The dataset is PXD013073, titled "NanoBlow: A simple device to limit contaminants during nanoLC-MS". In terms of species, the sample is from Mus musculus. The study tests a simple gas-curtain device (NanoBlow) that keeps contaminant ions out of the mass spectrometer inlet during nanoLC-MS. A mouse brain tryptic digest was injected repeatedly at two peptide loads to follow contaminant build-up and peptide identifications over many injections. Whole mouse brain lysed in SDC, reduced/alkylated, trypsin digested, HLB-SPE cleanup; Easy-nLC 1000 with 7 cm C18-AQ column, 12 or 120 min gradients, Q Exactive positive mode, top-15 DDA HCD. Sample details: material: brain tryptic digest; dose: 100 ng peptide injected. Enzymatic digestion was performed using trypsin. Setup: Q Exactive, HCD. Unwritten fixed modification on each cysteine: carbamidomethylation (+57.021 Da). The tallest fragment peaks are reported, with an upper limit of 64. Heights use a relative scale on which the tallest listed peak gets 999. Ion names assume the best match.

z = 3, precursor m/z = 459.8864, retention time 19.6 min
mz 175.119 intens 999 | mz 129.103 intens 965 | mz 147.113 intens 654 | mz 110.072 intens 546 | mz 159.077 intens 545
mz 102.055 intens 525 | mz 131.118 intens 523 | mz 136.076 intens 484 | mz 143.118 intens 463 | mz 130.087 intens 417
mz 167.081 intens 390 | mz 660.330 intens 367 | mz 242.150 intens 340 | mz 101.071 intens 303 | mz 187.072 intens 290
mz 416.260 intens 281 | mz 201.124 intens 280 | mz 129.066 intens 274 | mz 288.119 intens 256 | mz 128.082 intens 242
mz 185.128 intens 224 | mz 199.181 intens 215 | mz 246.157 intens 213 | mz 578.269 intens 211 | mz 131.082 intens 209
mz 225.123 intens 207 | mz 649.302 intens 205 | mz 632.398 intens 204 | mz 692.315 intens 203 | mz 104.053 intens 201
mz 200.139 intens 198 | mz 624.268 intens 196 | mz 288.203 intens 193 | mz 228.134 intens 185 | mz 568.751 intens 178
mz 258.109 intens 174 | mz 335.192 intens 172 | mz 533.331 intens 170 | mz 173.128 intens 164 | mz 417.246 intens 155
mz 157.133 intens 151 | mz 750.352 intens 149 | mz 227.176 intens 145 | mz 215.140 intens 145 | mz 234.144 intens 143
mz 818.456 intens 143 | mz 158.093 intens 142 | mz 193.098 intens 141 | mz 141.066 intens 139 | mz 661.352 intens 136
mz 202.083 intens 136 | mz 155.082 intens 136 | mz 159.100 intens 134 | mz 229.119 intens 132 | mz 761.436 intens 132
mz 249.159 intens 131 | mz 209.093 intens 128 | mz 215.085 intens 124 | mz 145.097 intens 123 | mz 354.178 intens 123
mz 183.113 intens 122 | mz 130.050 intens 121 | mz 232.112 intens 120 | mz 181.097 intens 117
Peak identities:
mz,ion
101.071,Imm-Q
102.055,Imm-E
110.072,Imm-H
136.076,Imm-Y
158.093,y1-NH3
175.119,y1
225.123,b2-NH3
242.150,b2
258.109,AGE internal
568.751,y10²⁺
578.269,y4
624.268,y11-NH3²⁺
649.302,y5
750.352,y6
Likeliest peptide: LQAGEETASH(ox)YR (30%)
Precursor neutral mass: 1376.637 Da